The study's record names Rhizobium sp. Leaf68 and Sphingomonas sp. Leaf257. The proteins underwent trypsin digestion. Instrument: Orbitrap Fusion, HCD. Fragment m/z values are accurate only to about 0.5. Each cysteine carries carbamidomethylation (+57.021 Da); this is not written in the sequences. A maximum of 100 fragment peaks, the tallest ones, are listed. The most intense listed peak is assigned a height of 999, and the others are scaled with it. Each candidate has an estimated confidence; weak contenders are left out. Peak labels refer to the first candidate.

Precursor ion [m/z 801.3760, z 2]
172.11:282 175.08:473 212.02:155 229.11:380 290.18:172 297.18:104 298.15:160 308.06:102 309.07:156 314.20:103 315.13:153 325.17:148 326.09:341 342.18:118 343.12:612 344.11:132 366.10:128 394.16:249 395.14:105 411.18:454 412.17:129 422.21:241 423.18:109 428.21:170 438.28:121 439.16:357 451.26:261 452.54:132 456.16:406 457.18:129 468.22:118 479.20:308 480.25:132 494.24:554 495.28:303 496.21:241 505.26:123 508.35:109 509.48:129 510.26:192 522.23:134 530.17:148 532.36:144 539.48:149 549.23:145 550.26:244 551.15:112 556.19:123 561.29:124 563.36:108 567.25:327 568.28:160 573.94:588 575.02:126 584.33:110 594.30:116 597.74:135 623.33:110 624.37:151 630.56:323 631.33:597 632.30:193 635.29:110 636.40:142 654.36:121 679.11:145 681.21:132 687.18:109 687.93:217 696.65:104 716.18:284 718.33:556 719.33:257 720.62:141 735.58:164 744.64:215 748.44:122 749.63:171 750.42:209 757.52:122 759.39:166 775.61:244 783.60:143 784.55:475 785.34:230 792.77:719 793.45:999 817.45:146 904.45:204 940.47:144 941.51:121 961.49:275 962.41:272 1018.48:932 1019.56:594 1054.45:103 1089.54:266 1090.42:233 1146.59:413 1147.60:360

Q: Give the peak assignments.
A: y1 +R = 175.08, y2 +D = 290.18, y4 +GF = 494.24, y5 +H = 631.33, y6 +S = 718.33, y7 +V = 817.45, y8 +S = 904.45, y9 +G = 961.49, y10 +G = 1018.48, y11 +A = 1089.54, y12 +G = 1146.59, y12(2+) = 573.94, y13(2+) +L = 630.56, b2 +NG = 172.11, b3 +G = 229.11, b4 +N = 343.12, b5 +L = 456.16, b7 +GA = 584.33, b3-NH3 = 212.02, b4-H2O = 325.17, b4-NH3 = 326.09, b5-H2O = 438.28, b5-NH3 = 439.16, b7-NH3 = 567.25, b8-H2O = 623.33, a4 = 315.13, a5 = 428.21, prec-H2O(2+) = 792.77, b5 isotope = 457.18, b7-NH3 isotope = 568.28, y5 isotope = 632.30, y6 isotope = 719.33, y10 isotope = 1019.56, y11 isotope = 1090.42, y12 isotope = 1147.60

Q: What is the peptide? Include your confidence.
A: NGGNLGAGGSVSHGFDR
Probability: 0.99
Next best: n/a

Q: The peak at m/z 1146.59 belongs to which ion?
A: The identity of the m/z 1146.59 peak is y12: the last 12 residues (GAGGSVSHGFDR), charge 1+.

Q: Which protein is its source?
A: Probable transcriptional regulatory protein HKX05_14860 (HKX05_14860, A0A147J5U5, Sphingomonas sanguinis), residues 119 to 135.